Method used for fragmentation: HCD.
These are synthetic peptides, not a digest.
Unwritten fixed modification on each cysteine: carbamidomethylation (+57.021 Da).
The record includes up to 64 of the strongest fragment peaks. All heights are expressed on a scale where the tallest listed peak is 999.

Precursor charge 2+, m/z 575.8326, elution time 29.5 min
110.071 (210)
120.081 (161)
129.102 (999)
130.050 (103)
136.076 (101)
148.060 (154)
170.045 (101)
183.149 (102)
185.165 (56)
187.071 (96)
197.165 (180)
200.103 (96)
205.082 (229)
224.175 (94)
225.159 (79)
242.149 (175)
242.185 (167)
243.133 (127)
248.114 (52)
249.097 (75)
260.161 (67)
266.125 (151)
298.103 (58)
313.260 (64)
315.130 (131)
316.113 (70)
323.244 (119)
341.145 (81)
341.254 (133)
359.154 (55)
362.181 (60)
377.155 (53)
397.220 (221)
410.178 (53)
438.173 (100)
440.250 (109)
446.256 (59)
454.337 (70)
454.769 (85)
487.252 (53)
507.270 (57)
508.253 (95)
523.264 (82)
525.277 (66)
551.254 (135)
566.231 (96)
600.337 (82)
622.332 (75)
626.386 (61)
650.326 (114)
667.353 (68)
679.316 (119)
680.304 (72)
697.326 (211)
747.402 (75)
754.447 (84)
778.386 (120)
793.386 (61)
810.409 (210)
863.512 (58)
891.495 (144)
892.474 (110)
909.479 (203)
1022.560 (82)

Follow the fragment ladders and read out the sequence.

With a charge of 2+, the precursor at m/z 575.8326 amounts to 1149.651 Da as a neutral molecule.

y series from the C-terminal end, starting value H2O + H+ (19.018):
y2 260.161: +241.143 = a mass that would fit L/I + Q
y3 397.220: +137.059 = H
y4 525.277: +128.057 = Q
y6 697.326: +172.049 = a mass that would fit D + G
y7 810.409: +113.083 = L/I
y8 909.479: +99.070 = V
y9 1022.560: +113.081 = L/I
Delta mass, final y ion to intact peptide (MH+): 128.10 = K

b ladder (N-terminus first), start = proton (1.007):
b2 242.185: +241.178 = a mass that would fit K + L/I
b3 341.254: +99.069 = V
b4 454.337: +113.083 = L/I
b6 626.386: +172.049 = a mass that would fit D + G
b7 754.447: +128.061 = Q
b8 891.495: +137.048 = H
The gap from the last b ion to the whole peptide (MH+, less water) is 241.15, which corresponds to a mass that would fit L/I + Q

From these steps alone: KLVL[gap 172.049]QH[gap 241.143]. I and L are not distinguished.

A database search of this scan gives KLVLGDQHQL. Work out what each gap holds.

172.049 Da is GD, whose residues add up to 172.048.
241.143 Da is QL, whose residues add up to 241.143.
The whole peptide comes to 1149.651 Da, against 1149.651 measured.

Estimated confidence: very high
Annotation: 260.161 y2 | 397.220 y3 | 525.277 y4 | 697.326 y6 | 810.409 y7 | 909.479 y8 | 1022.560 y9 | 242.185 b2 | 341.254 b3 | 454.337 b4 | 626.386 b6 | 754.447 b7 | 891.495 b8 | 446.256 b8 2+ | 242.149 y2-H2O | 243.133 y2-NH3 | 507.270 y4-H2O | 508.253 y4-NH3 | 679.316 y6-H2O | 680.304 y6-NH3 | 793.386 y7-NH3 | 224.175 b2-H2O | 225.159 b2-NH3 | 323.244 b3-H2O | 313.260 a3 | 863.512 a8 | 438.173 int. GDQH | 110.071 imm(H)